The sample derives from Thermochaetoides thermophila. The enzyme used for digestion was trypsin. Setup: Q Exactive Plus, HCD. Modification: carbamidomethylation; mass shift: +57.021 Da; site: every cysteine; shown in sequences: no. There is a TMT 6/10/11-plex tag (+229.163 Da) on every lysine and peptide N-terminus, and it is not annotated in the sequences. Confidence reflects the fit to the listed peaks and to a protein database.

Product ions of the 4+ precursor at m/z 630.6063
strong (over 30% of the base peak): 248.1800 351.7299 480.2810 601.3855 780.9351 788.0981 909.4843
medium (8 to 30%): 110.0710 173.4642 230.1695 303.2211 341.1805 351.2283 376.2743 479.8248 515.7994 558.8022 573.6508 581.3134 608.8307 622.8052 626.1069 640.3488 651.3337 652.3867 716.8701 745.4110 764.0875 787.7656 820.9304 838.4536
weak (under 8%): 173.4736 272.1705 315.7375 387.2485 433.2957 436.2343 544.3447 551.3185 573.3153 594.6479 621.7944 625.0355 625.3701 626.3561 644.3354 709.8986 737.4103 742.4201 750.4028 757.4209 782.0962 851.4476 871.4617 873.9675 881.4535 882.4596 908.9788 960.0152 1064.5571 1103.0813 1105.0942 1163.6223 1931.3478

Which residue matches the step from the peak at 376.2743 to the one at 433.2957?
A gap of 57.0214 fits glycine (G), residue mass 57.0215.

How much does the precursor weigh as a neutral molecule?
M = (m/z − 1.00728) × 4 = 2518.396 Da.

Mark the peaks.
- 230.1695: whole tag
- 351.7299: b2²⁺
- 376.2743: y1
- 387.2485: b3²⁺
- 433.2957: y2
- 479.8248: y5²⁺
- 480.2810: b5²⁺
- 515.7994: b6²⁺
- 544.3447: y6²⁺
- 551.3185: b7²⁺
- 601.3855: y4
- 608.8307: b8²⁺
- 626.1069: precursor-H2O⁴⁺
- 626.3561: precursor-NH3⁴⁺
- 640.3488: b12³⁺
- 652.3867: y8²⁺
- 709.8986: y9²⁺
- 716.8701: b10²⁺
- 745.4110: y10²⁺
- 780.9351: y11²⁺
- 838.4536: y12²⁺
- 873.9675: y13²⁺
- 909.4843: y14²⁺
- 960.0152: b12²⁺

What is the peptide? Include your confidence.
KDAADAADSEEKPAGK
Posterior probability: 99%

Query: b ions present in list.
b2, b3, b5, b6, b7, b8, b10 and b12.

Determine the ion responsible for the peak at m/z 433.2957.
m/z 433.2957 represents y2, namely the last 2 residues (GK), charge 1+.

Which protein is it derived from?
Uncharacterized protein (CTHT_0021640, G0S3L0, Chaetomium thermophilum), residues 77 to 92.